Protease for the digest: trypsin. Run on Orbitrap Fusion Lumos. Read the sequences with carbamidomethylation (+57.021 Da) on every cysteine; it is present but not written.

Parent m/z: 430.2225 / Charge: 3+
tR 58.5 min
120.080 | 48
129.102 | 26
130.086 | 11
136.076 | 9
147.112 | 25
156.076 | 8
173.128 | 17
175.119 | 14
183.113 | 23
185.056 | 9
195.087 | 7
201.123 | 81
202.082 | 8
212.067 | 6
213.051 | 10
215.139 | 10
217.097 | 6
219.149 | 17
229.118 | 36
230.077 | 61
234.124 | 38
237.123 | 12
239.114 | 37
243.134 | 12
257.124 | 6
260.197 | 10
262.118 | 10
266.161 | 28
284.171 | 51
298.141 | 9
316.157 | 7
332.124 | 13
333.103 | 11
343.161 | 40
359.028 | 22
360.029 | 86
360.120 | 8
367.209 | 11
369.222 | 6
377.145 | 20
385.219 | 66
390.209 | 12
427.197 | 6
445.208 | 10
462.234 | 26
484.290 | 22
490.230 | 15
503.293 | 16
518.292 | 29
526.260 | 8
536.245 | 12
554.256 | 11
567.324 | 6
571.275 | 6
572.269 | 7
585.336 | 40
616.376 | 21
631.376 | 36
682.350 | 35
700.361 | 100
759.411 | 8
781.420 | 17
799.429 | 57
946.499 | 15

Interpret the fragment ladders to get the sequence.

The uncharged mass of the precursor at m/z 430.2225 (3+) is 1287.646 Da.

y ladder (C-terminus first), start = water + proton (19.018):
y1 147.112: +128.094 = K
y2 284.171: +137.059 = H
y3 385.219: +101.048 = T
y4 484.290: +99.071 = V
y5 585.336: +101.046 = T
y6 700.361: +115.025 = D
y7 799.429: +99.068 = V
y8 946.499: +147.070 = F
Final y -> MH+: 342.15 = a gap that this step does not resolve

b ions, from the N-terminus, starting at a proton (1.007):
b2 229.118: +228.111 = a gap that may be D + L/I, or E + V, or M + P (this step gives no order)
b3 343.161: +114.043 = N
b4 490.230: +147.069 = F

Result: [228.111]NFVDTVTHK, incomplete where a mass is shown.

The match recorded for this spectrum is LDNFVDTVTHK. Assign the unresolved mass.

228.111 Da is LD, whose residues add up to 228.111.
Total: 1287.646 Da calculated, 1287.646 Da from the precursor.

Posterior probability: 0.99
Annotation: 120.080 is imm(F), 129.102 is y1-H2O+, 130.086 is y1-NH3+, 147.112 is y1+, 201.123 is a2+, 202.082 is internal-DN-CO, 229.118 is b2+, 230.077 is internal-DN, 234.124 is internal-NF-CO, 239.114 is internal-TH, 262.118 is internal-NF, 266.161 is y2-H2O+, 284.171 is y2+, 343.161 is b3+, 367.209 is y3-H2O+, 377.145 is internal-DNF, 385.219 is y3+, 462.234 is a4+, 484.290 is y4+, 490.230 is b4+, 567.324 is y5-H2O+, 572.269 is b5-NH3+, 585.336 is y5+, 682.350 is y6-H2O+, 700.361 is y6+, 781.420 is y7-H2O+, 799.429 is y7+, 946.499 is y8+